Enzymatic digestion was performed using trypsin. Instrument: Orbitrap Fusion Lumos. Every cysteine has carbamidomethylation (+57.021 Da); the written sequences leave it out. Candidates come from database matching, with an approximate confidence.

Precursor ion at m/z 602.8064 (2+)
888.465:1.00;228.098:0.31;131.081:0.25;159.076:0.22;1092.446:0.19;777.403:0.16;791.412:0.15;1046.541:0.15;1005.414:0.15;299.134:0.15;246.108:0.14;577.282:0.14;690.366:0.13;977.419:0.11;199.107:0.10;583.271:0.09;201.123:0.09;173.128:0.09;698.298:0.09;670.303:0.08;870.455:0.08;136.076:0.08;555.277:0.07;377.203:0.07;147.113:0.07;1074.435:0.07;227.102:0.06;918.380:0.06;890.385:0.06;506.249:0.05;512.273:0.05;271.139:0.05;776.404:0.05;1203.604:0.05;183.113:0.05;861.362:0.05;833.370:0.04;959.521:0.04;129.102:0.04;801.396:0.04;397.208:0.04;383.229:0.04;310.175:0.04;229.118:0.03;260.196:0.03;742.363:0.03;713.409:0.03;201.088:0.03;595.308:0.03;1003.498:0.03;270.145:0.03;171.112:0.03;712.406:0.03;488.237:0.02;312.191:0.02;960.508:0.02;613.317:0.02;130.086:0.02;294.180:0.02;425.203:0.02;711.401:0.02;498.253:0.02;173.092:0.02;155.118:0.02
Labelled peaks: {"y1-H2O": 129.102, "y1-NH3": 130.086, "a2": 131.081, "y1": 147.113, "b2": 159.076, "internal PT-CO": 171.112, "internal AE-CO": 173.092, "internal PT": 199.107, "internal AE": 201.088, "b3-H2O": 228.098, "b3": 246.108, "internal APT": 270.145, "internal PTL-H2O": 294.180, "b4-H2O": 299.134, "internal PTL": 312.191, "y3": 377.203, "internal APTL": 383.229, "y4-H2O": 488.237, "y4": 506.249, "internal PTLAE": 512.273, "y5": 577.282, "internal PTLAET": 613.317, "y6": 690.366, "y7": 791.412, "y8-H2O": 870.455, "y8": 888.465, "y10": 1046.541}
Hits:
- SASAPTLAETEK (99%)
Modifications: none | Molecular formula: C50H85N13O21 | Calculated monoisotopic mass: 1203.5983 Da | Intensity explained: 60% | Bonds covered: 9 of 11 | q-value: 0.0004 | Residues whose order the peaks leave open: S1-A2, T10-E11